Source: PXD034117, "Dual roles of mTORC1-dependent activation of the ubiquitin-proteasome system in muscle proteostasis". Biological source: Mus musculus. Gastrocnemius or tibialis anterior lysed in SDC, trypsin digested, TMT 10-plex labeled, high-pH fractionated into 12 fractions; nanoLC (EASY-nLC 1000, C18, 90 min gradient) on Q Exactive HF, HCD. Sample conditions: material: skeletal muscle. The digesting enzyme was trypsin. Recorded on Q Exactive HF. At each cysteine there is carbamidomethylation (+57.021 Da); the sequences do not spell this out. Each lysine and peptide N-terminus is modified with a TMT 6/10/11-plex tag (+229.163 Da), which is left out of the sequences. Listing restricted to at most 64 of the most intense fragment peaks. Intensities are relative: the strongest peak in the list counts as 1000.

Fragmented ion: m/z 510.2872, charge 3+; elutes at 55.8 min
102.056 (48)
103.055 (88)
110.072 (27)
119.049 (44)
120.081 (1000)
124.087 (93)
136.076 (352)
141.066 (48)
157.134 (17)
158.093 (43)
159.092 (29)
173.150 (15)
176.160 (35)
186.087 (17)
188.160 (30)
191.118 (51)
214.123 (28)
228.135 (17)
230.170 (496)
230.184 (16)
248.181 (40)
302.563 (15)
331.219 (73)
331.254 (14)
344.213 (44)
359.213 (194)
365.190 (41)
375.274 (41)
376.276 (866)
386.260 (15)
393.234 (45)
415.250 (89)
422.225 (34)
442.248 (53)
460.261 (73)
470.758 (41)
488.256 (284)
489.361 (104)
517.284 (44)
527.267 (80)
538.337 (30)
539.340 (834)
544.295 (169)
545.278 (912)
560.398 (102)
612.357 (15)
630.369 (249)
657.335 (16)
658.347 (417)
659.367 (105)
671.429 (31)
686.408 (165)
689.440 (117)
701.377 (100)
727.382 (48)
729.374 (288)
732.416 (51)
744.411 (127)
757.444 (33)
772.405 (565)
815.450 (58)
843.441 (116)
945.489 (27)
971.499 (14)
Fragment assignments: 102.056 [imm(E)], 120.081 [imm(F)], 136.076 [imm(Y)], 158.093 [int(NA-CO)], 186.087 [int(NA)], 228.135 [int(LN)], 230.170 [whole tag], 331.219 [a1], 359.213 [b1], 376.276 [y1], 460.261 [a2], 488.256 [b2], 517.284 [a3], 527.267 [b3-H2O], 539.340 [y2], 545.278 [b3], 686.408 [y3], 744.411 [a5], 757.444 [y4], 772.405 [b5], 815.450 [a6], 843.441 [b6]
Rank 1: EEGLNAFYK
Reliability: confident
Mods: only the fixed ones | Precursor mass error: +3.8 ppm | From protein: Solute carrier family 25 member 3 (Slc25a3, Q8VEM8) | Residues: 205-213 | Precursor neutral mass: 1527.840 Da | Residues the ladder does not order: L4-N5
Further peaks fit a co-eluting peptide: NAENAIEALK (3+, m/z 510.97): 415.250 [b2], 489.361 [y2], 544.295 [b3], 560.398 [y3], 689.440 [y4], 729.374 [b5], 971.499 [b7]